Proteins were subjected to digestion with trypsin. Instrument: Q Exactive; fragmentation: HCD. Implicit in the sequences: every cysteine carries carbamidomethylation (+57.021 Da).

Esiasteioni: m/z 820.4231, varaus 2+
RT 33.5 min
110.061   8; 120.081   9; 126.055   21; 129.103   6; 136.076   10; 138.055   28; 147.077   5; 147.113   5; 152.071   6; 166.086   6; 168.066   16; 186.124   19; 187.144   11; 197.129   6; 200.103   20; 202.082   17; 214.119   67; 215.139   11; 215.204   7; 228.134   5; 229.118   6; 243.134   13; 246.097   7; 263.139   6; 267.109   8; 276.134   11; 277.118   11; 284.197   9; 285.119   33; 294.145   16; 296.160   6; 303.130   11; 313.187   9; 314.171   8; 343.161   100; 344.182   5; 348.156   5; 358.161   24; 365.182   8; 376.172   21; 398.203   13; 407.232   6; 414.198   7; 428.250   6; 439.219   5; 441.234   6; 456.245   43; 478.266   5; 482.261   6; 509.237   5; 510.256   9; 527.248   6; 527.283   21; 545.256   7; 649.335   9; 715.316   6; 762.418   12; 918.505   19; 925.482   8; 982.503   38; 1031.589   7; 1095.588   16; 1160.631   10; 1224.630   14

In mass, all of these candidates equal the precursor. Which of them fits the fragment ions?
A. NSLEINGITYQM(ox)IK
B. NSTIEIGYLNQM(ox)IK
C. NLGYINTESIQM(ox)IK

B

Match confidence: 0.99
Annotation:
147.113	y1
407.232	y3
649.335	y5
762.418	y6
925.482	y7
982.503	y8
1095.588	y9
1224.630	y10
202.082	b2
303.130	b3
545.256	b5
129.103	y1-H2O
918.505	y8-CH4SO
1031.589	y9-CH4SO
1160.631	y10-CH4SO
285.119	b3-H2O
398.203	b4-H2O
527.248	b5-H2O
344.182	internal TIE
136.076	immonium Y